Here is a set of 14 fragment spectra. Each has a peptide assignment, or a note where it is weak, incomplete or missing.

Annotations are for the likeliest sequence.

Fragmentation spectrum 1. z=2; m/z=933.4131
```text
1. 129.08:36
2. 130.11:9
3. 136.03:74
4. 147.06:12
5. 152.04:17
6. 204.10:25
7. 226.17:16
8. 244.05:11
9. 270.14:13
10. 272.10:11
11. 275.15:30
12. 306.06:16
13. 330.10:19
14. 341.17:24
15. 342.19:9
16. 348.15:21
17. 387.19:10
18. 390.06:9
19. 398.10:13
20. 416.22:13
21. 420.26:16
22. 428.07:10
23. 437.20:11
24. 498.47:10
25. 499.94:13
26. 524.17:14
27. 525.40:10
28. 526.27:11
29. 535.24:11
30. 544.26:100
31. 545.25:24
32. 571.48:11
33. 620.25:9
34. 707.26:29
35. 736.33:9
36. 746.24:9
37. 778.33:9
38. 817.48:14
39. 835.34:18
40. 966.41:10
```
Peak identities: none
Call: unidentified
Precursor neutral mass: 1864.812 Da

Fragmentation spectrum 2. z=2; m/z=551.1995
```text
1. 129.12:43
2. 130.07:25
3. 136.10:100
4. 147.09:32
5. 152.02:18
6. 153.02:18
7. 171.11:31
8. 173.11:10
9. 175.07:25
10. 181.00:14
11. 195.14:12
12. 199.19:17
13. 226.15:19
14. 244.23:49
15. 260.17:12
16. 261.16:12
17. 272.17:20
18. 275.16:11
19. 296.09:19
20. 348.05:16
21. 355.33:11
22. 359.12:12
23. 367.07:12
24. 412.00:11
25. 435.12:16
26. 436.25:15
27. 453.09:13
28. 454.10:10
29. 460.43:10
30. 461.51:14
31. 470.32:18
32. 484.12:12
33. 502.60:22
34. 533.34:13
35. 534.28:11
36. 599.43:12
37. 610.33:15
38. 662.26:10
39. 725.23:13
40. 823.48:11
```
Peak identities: y1-H2O 129.12; y1 147.09; b2-H3PO4 181.00; y2-H2O 226.15; y2 244.23; b3-H3PO4 296.09; b4-H3PO4 367.07; y4 470.32; prec-H3PO4++ 502.60; y6-H3PO4 610.33; y7 823.48
Call: T(ph)PDAS(ph)PEPK - very high, 99%
Chemical formula: C40H66N10O22P2; Matched intensity: 33%; From protein: 26S proteasome non-ATPase regulatory subunit 1 (Psmd1, Q3TXS7); Protein positions: 311-319; Organism: Mus musculus; Precursor neutral mass: 1100.384 Da

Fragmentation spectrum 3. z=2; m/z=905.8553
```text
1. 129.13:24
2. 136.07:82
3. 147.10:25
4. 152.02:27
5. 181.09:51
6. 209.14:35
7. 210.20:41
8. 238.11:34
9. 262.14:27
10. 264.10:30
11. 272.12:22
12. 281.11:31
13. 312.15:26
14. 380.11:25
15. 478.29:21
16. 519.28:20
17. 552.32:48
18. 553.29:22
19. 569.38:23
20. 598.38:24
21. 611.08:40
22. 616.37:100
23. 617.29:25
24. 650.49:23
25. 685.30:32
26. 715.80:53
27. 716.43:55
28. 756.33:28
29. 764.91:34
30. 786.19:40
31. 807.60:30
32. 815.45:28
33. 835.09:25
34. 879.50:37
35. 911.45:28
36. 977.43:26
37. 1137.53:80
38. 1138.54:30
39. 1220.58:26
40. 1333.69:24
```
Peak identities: none
Call: unidentified
Precursor neutral mass: 1809.696 Da

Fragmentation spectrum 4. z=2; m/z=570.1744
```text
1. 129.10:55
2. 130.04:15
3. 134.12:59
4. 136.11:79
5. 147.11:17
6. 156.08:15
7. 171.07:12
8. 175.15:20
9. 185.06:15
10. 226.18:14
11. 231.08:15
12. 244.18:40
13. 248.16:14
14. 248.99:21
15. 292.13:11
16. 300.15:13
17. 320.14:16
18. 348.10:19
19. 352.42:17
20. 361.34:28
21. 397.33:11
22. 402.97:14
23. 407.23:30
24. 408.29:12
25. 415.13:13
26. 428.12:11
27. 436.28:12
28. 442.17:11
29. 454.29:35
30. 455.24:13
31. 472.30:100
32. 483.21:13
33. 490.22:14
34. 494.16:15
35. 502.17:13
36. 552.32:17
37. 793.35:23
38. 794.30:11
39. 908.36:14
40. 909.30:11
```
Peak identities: y1 134.12; immonium Y 136.11; y2-H2O 231.08; y2 248.99; b2 292.13; b7-H3PO4++ 397.33; b3 407.23; b4 494.16; b7-H3PO4 793.35; b7-H3PO4 M+1 794.30; b8-H3PO4 908.36
Call: KYDSDS(ph)DDD - high, 85%; or KYDS(ph)DSDDD - very low, 15%
Chemical formula: C41H59N10O26P; Matched intensity: 33%; From protein: Thioredoxin domain-containing protein 9 (Txndc9, Q9CQ79); Protein positions: 218-226; Organism: Mus musculus; Precursor neutral mass: 1138.334 Da

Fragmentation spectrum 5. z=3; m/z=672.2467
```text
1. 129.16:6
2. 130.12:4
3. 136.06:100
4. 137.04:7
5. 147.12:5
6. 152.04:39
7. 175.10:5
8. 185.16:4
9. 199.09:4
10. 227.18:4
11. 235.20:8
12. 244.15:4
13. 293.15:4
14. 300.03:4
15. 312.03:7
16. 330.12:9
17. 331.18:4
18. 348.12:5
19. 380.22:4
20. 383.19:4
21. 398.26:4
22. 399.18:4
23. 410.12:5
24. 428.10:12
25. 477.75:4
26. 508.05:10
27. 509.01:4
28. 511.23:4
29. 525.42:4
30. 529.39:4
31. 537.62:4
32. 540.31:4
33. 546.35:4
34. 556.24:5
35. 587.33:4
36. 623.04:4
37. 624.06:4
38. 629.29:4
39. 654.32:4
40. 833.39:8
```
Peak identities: none
Call: no reliable match
Precursor neutral mass: 2013.718 Da

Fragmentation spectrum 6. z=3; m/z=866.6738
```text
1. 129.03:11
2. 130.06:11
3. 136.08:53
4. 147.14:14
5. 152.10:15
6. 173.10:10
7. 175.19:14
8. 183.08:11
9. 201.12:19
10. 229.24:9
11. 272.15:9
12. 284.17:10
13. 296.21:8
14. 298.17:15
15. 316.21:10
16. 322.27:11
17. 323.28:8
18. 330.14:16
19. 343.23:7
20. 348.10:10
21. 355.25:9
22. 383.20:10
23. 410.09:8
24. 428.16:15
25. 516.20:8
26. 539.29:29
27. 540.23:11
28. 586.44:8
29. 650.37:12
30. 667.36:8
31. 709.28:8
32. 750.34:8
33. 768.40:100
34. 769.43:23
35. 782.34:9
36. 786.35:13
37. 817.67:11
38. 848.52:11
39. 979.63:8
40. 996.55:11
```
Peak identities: none
Call: unidentified
Precursor neutral mass: 2597.000 Da

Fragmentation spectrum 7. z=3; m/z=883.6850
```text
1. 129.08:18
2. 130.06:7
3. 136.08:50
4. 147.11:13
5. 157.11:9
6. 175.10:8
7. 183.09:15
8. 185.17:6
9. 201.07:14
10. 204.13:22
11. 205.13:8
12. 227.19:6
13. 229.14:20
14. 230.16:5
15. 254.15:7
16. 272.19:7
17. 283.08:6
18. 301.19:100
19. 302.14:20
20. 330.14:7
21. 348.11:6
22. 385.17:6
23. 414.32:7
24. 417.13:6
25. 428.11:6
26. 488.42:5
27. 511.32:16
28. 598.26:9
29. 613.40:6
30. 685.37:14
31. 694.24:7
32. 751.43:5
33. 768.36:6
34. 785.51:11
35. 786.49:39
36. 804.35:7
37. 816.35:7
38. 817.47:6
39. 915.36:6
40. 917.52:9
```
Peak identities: none
Call: not identified
Precursor neutral mass: 2648.033 Da

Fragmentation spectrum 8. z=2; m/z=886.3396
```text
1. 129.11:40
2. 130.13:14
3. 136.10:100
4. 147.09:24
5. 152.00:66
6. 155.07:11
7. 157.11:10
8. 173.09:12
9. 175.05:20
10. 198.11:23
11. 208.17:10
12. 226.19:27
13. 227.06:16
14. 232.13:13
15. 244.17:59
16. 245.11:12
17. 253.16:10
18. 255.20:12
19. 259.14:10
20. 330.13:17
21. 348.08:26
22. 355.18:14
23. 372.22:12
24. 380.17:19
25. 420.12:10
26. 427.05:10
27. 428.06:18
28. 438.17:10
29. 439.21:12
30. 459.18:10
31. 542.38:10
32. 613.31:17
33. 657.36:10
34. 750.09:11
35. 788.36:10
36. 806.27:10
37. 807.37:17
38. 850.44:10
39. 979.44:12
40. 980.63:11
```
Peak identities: y1-H2O 129.11; y1 or a2 147.09; b2-H2O 157.11; b2 175.05; y2-H2O 226.19; y2 244.17; y3-NH3 355.18; y3 or b4-H3PO4 372.22; y4 459.18; b11++ 657.36; y7 850.44; y8 979.44
Call: SSS(ph)KGS(ph)VEEMMSQPK - moderate, 75%; or SS(ph)SKGS(ph)VEEMMSQPK - very low, 15%; or S(ph)SSKGS(ph)VEEMMSQPK - very low, 10%
From protein: Testis-expressed protein 2 (Tex2, Q6ZPJ0); Protein positions: 747-761; Organism: Mus musculus; Precursor neutral mass: 1770.665 Da

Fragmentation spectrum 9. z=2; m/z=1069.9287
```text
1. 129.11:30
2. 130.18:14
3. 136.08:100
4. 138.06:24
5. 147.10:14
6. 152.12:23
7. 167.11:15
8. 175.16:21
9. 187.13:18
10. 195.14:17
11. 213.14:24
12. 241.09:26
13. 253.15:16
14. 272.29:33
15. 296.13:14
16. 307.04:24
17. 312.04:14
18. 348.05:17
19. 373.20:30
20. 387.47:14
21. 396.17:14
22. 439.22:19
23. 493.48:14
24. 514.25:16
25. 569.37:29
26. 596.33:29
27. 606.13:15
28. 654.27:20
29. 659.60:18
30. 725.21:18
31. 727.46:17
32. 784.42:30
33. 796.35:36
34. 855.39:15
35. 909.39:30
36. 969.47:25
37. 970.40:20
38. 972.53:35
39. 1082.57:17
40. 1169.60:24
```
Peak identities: y1 175.16; a2 241.09; y2 272.29; y3 373.20; b4-H2O 439.22; y5 569.37; y7 727.46; y8 784.42; y9 855.39; y10 969.47; y10 M+1 970.40; y11 1082.57; y12 1169.60
Call: TS(ph)STCS(ph)NESLNAGGTPVTPR - very low, 15%; or TS(ph)S(ph)TCSNESLNAGGTPVTPR - very low, 10%; or TS(ph)ST(ph)CSNESLNAGGTPVTPR - very low, 10%; or TSS(ph)TCS(ph)NESLNAGGTPVTPR - very low, 10%; or none of these - low, 55%
Precursor neutral mass: 2137.843 Da

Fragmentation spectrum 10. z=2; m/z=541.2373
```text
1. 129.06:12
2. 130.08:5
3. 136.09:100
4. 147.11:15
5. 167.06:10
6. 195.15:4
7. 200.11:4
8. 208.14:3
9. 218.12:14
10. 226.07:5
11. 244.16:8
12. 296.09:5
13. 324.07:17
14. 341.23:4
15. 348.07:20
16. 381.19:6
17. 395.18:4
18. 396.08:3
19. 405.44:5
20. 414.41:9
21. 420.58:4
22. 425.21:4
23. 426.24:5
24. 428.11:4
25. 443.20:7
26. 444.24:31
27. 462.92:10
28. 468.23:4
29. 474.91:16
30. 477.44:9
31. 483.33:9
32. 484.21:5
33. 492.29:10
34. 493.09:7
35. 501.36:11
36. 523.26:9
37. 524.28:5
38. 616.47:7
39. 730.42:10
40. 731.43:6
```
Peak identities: y1-H2O 129.06; y1 147.11; y2 244.16; a3 324.07; y7++ 414.41; y4-H2O or b5-H3PO4 483.33; prec-H3PO4++ 492.29; y4 501.36; y5 616.47; y6 730.42; y6 M+1 731.43
Call: SS(ph)PNDTRPK - moderate, 65%; or S(ph)SPNDTRPK - very low, 35%
From protein: PHD finger protein 6 (Phf6, Q9D4J7); Protein positions: 203-211; Organism: Mus musculus; Precursor neutral mass: 1080.460 Da

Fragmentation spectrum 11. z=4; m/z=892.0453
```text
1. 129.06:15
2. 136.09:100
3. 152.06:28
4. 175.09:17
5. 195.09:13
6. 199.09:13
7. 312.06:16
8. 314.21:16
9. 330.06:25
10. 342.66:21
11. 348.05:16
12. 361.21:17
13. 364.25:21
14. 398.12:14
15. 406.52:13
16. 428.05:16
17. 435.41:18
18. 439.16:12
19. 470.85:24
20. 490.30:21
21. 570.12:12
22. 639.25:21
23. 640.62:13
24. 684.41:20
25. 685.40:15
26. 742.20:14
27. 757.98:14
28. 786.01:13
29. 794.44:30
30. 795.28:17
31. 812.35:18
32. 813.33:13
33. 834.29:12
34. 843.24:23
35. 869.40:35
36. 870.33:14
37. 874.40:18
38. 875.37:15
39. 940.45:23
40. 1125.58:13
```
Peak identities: none
Call: unknown
Precursor neutral mass: 3564.152 Da

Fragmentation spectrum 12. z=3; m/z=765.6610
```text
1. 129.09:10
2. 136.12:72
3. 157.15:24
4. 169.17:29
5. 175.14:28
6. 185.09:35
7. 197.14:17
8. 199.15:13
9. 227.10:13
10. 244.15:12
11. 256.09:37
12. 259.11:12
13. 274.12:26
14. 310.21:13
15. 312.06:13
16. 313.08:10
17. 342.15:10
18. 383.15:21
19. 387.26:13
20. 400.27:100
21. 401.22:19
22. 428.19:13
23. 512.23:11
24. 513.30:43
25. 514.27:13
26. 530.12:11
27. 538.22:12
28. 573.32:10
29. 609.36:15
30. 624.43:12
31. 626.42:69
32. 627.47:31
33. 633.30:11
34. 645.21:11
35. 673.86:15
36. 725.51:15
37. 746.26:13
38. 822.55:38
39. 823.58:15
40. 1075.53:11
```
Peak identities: none
Call: no reliable match
Precursor neutral mass: 2293.961 Da

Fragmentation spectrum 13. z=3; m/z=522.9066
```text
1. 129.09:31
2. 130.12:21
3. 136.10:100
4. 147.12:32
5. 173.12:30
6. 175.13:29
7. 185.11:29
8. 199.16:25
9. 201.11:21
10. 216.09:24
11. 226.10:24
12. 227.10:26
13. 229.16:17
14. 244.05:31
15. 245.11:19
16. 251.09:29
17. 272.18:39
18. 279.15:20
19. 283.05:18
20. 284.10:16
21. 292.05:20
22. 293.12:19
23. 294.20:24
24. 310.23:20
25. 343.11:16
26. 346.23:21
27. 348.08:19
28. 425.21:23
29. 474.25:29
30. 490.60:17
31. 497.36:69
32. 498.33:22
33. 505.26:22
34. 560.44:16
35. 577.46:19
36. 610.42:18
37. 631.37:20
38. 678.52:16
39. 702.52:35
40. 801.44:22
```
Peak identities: a2 173.12; y1 175.13; b2 201.11; y2 272.18; prec-H3PO4+++ 490.60; y4 497.36; y4 M+1 498.33; y10-H3PO4++ 577.46; y5 610.42; y12-H3PO4++ 678.52
Call: ISDSES(ph)EELPKPR - low, 55%; or ISDS(ph)ESEELPKPR - low, 40%
From protein: Protein IWS1 homolog (Iws1, Q8C1D8); Protein positions: 182-194; Organism: Mus musculus; Precursor neutral mass: 1565.698 Da

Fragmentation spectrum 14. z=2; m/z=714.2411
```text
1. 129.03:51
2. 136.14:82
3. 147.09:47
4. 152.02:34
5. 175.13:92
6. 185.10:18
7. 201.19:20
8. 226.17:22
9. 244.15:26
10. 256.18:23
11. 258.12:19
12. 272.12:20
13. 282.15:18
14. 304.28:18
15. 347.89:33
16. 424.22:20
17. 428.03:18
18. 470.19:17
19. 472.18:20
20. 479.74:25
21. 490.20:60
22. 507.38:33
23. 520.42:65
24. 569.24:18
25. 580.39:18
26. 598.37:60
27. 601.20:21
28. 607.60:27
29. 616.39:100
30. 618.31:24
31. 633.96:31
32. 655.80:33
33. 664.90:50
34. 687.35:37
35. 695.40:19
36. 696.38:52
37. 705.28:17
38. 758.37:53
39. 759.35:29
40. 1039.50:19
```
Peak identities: y1 175.13; b3-H3PO4 258.12; y2 304.28; y4-H2O 472.18; y4 490.20; y5-NH3 601.20; y5 618.31; prec-H3PO4++ 664.90; y6-H3PO4 687.35; prec-H2O++ 705.28; y7-H3PO4 758.37; y7-H3PO4 M+1 759.35
Call: SS(ph)TSEAS(ph)QGEER - very low, 25%; or S(ph)STSEAS(ph)QGEER - very low, 25%; or SSTS(ph)EAS(ph)QGEER - very low, 10%; or SS(ph)TS(ph)EASQGEER - very low, 10%; or none of these - very low, 30%
Precursor neutral mass: 1426.468 Da

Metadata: Organism(s): Mus musculus. The measurements were made on Orbitrap Fusion Lumos. Fragment m/z values are accurate only to about 0.5.